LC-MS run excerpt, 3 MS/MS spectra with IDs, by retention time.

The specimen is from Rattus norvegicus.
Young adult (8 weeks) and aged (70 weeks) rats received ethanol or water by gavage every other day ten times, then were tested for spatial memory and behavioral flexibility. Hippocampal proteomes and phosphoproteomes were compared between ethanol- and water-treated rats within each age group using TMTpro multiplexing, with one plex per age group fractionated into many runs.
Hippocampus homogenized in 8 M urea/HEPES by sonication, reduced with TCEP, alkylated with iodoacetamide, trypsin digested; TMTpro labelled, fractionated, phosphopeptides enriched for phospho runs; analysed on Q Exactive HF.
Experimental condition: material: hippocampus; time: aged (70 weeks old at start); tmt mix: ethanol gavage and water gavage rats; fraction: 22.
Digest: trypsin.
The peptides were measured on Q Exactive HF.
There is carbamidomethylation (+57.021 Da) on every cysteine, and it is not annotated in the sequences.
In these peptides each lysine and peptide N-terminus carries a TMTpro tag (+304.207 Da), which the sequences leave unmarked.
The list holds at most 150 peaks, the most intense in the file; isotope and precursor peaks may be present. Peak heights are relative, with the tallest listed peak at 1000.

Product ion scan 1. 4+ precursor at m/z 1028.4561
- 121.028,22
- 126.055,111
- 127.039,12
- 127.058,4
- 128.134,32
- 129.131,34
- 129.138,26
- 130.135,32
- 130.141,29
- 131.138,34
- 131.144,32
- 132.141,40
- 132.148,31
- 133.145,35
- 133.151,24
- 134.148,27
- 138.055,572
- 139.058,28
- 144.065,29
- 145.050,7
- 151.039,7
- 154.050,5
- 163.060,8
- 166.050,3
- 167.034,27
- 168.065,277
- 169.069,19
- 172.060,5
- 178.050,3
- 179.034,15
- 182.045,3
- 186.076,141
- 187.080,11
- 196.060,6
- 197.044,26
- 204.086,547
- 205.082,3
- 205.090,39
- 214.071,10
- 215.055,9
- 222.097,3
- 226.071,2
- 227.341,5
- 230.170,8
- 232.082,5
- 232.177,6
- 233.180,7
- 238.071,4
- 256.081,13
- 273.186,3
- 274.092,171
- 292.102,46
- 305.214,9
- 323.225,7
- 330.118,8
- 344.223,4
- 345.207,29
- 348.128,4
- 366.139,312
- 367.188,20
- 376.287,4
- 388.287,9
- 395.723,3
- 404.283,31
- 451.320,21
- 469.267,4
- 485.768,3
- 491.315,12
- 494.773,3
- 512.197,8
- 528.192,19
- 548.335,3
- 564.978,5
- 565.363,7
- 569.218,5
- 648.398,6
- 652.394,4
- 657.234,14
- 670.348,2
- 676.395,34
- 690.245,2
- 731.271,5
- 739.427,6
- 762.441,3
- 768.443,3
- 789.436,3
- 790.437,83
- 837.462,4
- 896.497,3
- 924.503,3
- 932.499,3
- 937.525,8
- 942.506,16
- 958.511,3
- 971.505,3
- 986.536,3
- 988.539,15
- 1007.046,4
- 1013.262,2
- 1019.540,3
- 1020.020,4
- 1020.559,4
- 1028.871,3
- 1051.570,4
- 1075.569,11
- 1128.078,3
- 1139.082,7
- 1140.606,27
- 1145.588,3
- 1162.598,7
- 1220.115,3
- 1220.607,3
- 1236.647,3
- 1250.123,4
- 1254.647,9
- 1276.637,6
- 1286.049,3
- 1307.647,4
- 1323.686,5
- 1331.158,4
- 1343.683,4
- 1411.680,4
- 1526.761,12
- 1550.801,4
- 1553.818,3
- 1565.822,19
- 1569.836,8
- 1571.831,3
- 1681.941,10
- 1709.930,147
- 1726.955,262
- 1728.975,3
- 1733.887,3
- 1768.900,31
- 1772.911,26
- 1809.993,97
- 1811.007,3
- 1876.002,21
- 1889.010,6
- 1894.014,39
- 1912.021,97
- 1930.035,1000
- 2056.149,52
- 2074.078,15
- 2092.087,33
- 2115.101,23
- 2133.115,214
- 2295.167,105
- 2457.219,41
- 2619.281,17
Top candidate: VSGQNPTSSNK carrying about 2384 Da of N-glycan of unsettled composition (0.90)
Annotated peaks:
128.134  reporter
129.131  reporter
129.138  reporter
130.135  reporter
130.141  reporter
131.138  reporter
131.144  reporter
132.141  reporter
132.148  reporter
133.145  reporter
133.151  reporter
134.148  reporter
138.055  HexNAc fragment
139.058  HexNAc fragment iso1
144.065  HexNAc fragment
168.065  HexNAc-2H2O
169.069  HexNAc-2H2O iso1
186.076  HexNAc-H2O
187.080  HexNAc-H2O iso1
204.086  HexNAc
205.090  HexNAc iso1
274.092  NeuAc-H2O
292.102  NeuAc
305.214  intact tag
366.139  HexHexNAc
404.283  b1+
451.320  y1+
491.315  b2+
528.192  Hex2HexNAc
648.398  a4+
657.234  HexHexNAcNeuAc
676.395  b4+
762.441  a5+
790.437  b5+
988.539  b7+
1075.569  b8+
1726.955  Y0+
1930.035  Y1+
2133.115  Y2+
2295.167  Y3+
2457.219  Y4+
2619.281  Y5+

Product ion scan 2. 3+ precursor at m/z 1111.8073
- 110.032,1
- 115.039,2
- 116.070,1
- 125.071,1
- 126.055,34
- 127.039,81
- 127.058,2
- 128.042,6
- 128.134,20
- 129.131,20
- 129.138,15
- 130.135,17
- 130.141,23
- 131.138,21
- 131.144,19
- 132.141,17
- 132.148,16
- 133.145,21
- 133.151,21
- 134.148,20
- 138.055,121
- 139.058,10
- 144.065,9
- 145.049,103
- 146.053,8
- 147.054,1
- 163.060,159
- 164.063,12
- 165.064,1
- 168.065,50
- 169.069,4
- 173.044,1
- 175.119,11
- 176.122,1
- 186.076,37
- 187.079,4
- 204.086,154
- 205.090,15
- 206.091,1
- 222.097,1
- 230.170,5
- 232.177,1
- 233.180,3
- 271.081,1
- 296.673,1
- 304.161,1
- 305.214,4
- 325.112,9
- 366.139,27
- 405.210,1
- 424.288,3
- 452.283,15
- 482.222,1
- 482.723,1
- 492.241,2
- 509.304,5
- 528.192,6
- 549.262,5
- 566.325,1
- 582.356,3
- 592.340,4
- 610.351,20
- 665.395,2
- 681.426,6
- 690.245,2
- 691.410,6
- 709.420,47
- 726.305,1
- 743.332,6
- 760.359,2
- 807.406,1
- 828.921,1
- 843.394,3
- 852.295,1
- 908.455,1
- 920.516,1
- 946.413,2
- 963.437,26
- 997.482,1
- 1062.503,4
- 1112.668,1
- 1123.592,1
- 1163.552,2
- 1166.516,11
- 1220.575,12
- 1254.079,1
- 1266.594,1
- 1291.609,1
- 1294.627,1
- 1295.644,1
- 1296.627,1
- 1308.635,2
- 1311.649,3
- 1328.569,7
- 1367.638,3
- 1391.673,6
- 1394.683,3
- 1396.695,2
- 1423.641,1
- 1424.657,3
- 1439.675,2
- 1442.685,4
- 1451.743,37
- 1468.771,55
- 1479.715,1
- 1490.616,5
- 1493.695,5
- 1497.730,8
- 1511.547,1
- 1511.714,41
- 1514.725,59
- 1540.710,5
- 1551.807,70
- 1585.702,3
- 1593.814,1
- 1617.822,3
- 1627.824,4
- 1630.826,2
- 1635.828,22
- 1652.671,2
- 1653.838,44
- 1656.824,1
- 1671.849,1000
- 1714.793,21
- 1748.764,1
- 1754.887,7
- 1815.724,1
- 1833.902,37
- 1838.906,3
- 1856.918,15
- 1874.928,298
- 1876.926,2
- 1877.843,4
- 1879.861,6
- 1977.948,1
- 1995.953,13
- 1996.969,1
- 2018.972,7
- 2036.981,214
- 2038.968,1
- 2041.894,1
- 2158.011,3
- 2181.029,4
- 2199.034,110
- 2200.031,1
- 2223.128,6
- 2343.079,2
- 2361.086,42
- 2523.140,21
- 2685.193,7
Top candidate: FGTVPN[+1864.6342]GSTER (0.90)
Modifications: an N-glycan of composition HexNAc2Hex9 on N6; Theoretical neutral mass: 3332.3984 Da; Precursor mass error: +0.5 ppm; Bonds covered: 4 of 10; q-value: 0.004; Stretches of unproven order: G2-T3, P5-E10
Annotated peaks:
128.134  reporter
129.131  reporter
129.138  reporter
130.135  reporter
130.141  reporter
131.138  reporter
131.144  reporter
132.141  reporter
132.148  reporter
133.145  reporter
133.151  reporter
134.148  reporter
138.055  HexNAc fragment
139.058  HexNAc fragment iso1
168.065  HexNAc-2H2O
169.069  HexNAc-2H2O iso1
175.119  y1+
176.122  y1+ iso1
186.076  HexNAc-H2O
187.079  HexNAc-H2O iso1
204.086  HexNAc
205.090  HexNAc iso1
206.091  HexNAc iso2
305.214  intact tag
366.139  HexHexNAc
452.283  b1+
610.351  b3+
681.426  a4+
709.420  b4+
1468.771  Y0+
1671.849  Y1+
1874.928  Y2+
2036.981  Y3+
2199.034  Y4+
2200.031  Y4+ iso1
2361.086  Y5+

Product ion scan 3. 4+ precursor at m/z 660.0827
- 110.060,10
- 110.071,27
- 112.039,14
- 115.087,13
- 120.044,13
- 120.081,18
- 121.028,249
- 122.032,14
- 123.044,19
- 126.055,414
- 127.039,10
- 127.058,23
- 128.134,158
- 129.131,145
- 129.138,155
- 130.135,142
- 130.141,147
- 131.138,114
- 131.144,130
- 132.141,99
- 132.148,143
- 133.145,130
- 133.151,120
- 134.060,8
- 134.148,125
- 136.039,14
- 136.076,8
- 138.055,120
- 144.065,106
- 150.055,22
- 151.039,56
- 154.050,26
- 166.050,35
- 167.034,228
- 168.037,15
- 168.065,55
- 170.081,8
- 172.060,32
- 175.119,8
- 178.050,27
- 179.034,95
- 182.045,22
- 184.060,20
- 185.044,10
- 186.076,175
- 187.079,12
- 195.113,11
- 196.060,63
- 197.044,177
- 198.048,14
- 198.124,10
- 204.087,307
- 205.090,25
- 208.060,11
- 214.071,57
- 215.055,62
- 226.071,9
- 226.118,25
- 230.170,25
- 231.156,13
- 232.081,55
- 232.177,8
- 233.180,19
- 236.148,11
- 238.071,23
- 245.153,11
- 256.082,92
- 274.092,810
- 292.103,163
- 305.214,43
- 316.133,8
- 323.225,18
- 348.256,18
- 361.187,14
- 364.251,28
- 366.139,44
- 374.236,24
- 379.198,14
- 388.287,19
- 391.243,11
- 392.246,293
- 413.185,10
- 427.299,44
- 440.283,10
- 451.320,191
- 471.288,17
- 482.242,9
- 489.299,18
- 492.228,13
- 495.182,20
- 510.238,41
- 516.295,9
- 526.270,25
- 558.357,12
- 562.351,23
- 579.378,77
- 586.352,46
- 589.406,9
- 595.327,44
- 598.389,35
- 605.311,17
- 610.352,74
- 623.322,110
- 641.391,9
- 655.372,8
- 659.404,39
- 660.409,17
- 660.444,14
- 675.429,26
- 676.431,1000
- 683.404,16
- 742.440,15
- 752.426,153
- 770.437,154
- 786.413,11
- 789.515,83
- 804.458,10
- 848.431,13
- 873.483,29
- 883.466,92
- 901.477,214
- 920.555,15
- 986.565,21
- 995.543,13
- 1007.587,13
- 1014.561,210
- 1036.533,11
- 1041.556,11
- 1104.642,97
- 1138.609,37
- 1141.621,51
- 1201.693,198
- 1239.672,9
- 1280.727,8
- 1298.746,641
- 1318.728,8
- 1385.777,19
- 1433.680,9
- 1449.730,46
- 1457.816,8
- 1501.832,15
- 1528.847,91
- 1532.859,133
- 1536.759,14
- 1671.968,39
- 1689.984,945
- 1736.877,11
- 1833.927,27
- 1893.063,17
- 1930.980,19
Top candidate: SPPPSMLPQK, carrying O-linked sugar of composition HexNAc1Hex1NeuAc2 (+947.323 Da) at an undetermined site (0.90)
Annotated peaks:
128.134  reporter
129.131  reporter
129.138  reporter
130.135  reporter
130.141  reporter
131.138  reporter
131.144  reporter
132.141  reporter
132.148  reporter
133.145  reporter
133.151  reporter
134.148  reporter
138.055  HexNAc fragment
144.065  HexNAc fragment
168.065  HexNAc-2H2O
186.076  HexNAc-H2O
187.079  HexNAc-H2O iso1
195.113  PP internal
198.124  PQ-CO internal
204.087  HexNAc
205.090  HexNAc iso1
226.118  PQ internal
274.092  NeuAc-H2O
292.103  NeuAc
305.214  intact tag
316.133  PSM internal
364.251  a1+
366.139  HexHexNAc
379.198  PPPS internal
392.246  b1+
413.185  PPSM internal
451.320  y1+
471.288  b2-H2O+
489.299  b2+
510.238  PPPSM internal
526.270  PPSML internal
558.357  a3+
562.351  y2-NH3+
579.378  y2+
586.352  b3+
623.322  PPPSML internal
676.431  y3+
683.404  b4+
742.440  a5+
752.426  b5-H2O+
770.437  b5+
789.515  y4+
873.483  a6+
883.466  b6-H2O+
901.477  b6+
920.555  y5+
986.565  a7+
1007.587  y6+
1014.561  b7+
1104.642  y7+
1201.693  y8+
1298.746  y9+
1689.984  Y0+
1893.063  Y1+